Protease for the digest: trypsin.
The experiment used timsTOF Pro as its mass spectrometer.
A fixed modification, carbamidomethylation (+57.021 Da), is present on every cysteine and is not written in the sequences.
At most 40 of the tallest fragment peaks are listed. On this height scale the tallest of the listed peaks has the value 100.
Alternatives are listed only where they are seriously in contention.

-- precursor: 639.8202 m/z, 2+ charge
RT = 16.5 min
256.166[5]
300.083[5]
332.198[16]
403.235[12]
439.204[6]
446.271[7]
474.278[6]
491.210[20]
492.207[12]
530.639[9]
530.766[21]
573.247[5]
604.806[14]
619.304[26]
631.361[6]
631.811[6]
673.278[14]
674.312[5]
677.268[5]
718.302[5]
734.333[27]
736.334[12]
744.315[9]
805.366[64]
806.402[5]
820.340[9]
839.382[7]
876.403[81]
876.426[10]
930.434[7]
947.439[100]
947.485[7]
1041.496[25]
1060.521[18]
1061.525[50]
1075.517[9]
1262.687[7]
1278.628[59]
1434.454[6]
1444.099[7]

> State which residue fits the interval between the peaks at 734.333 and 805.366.
Subtraction gives 71.033, which matches the residue mass of alanine (A) (71.037).

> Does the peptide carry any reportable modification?
No, there is none to report.

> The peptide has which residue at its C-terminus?
K, lysine.

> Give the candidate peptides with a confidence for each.
1. AFLAAADKDGDGK (high, 99%)

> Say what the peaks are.
256.166 is internal-LAA; 332.198 is b3; 403.235 is b4; 474.278 is b5; 491.210 is y5; 530.766 is y11^2; 619.304 is y6; 734.333 is y7; 805.366 is y8; 876.403 is y9; 947.439 is y10; 1060.521 is y11; 1075.517 is b11; 1278.628 is precursor

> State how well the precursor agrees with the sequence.
Calculated m/z 639.8199 implies an error of +0.5 ppm.

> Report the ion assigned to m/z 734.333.
Identity of m/z 734.333: y7 - the last 7 residues (DKDGDGK), charge 1+.

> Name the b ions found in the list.
b3, b4, b5 and b11.

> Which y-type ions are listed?
y5, y6, y7, y8, y9, y10 and y11.